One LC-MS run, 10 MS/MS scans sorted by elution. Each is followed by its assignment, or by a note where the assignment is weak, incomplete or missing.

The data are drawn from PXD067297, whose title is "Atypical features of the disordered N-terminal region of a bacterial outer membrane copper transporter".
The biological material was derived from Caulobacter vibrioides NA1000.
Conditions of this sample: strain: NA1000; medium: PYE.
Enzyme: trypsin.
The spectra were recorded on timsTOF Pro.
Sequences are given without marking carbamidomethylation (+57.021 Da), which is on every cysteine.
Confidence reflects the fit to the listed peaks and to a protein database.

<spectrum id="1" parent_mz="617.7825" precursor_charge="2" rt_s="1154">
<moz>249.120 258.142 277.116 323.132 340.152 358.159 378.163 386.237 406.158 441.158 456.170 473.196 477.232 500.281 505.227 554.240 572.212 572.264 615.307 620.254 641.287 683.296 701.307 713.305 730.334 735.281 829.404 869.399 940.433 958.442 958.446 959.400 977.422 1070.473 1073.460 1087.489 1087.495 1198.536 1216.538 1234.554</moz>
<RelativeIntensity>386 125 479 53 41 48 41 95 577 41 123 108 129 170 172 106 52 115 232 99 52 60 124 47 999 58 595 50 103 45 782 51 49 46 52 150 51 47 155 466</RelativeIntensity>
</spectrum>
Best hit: FDELDVEPDR
Probability correct: 0.30
Next best: FEDLDVEPDR 0.25
Fragment ions (top candidate): y5 = 615.31; y6 = 730.33; y9 = 1087.49; b4 = 505.23; b5 = 620.25; y6-NH3 = 713.31; b6-H2O = 701.31; a4 = 477.23; precursor = 1234.55; DEL-H2O internal = 340.15; DEL internal = 358.16

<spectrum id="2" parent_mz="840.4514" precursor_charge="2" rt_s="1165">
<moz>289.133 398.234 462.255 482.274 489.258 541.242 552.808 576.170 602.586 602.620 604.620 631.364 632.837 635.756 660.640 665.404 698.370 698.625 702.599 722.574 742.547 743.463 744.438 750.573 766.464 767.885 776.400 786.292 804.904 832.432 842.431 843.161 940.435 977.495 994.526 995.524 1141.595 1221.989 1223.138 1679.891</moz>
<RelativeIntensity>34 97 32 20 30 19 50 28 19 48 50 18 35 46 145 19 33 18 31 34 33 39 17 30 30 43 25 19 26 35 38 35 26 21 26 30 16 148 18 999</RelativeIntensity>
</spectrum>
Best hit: no reliable match

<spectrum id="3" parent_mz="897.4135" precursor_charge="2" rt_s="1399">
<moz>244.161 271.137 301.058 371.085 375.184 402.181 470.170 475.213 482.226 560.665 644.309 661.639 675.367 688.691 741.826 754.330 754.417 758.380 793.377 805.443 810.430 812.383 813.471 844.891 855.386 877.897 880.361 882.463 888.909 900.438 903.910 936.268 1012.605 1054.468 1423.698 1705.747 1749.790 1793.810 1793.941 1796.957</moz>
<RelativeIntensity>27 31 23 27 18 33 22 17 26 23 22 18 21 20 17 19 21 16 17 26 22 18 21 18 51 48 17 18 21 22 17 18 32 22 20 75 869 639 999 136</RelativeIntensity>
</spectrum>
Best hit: no confident match

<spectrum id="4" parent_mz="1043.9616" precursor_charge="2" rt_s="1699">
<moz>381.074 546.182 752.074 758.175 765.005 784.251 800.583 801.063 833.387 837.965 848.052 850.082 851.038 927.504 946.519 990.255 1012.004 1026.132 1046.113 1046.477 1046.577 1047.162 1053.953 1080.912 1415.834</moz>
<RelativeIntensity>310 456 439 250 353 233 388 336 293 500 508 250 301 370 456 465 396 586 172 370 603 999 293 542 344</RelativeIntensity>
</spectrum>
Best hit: none found

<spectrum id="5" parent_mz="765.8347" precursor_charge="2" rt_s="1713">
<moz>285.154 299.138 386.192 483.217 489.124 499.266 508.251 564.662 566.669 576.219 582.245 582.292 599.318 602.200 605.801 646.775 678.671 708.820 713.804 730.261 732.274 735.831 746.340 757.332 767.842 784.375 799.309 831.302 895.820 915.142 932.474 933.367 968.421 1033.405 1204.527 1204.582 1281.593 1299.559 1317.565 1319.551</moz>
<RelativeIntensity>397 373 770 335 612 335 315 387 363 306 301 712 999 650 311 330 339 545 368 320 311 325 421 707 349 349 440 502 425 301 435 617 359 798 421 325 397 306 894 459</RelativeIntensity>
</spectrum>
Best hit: no confident match

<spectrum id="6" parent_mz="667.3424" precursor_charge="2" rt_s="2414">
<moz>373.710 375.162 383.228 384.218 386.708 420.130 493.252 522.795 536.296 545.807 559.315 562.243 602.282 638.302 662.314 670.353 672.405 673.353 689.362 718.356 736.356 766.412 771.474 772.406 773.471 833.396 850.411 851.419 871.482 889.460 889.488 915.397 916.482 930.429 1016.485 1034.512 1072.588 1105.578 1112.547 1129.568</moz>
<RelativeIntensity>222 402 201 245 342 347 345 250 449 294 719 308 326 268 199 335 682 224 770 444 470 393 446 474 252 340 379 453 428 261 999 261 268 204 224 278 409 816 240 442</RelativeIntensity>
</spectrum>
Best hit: unknown

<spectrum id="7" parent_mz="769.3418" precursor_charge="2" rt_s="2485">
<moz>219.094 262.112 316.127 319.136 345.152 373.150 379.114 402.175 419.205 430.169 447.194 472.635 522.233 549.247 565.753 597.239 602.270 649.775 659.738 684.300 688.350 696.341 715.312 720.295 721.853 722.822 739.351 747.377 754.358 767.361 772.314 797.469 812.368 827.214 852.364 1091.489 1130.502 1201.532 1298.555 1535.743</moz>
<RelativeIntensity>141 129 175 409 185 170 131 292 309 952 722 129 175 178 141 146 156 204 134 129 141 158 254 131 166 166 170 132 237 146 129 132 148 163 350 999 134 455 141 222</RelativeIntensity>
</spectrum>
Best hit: not identified

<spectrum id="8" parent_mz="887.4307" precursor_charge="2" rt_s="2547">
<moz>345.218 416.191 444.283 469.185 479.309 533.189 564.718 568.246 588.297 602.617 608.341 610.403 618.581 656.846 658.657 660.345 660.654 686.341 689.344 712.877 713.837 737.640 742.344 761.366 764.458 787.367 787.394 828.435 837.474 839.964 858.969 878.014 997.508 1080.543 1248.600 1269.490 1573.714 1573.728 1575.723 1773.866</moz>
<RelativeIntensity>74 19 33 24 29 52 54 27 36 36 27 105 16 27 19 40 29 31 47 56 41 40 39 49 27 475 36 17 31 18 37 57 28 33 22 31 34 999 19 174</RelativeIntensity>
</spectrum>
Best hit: not identified

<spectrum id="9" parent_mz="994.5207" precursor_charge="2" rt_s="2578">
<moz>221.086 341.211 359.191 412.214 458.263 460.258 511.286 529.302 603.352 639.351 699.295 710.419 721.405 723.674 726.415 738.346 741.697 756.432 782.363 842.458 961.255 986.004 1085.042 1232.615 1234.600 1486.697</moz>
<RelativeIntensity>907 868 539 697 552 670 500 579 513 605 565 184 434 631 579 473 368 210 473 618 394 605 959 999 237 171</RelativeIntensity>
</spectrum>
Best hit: unknown

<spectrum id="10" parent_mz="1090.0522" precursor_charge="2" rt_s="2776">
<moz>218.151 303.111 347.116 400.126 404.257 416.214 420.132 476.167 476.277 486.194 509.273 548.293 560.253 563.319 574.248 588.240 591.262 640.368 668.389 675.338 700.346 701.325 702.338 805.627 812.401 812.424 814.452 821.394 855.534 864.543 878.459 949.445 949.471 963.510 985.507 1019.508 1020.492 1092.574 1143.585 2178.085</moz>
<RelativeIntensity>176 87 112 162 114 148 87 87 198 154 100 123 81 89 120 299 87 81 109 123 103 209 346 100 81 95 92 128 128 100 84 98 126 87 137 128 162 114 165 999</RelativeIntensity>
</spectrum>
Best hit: unidentified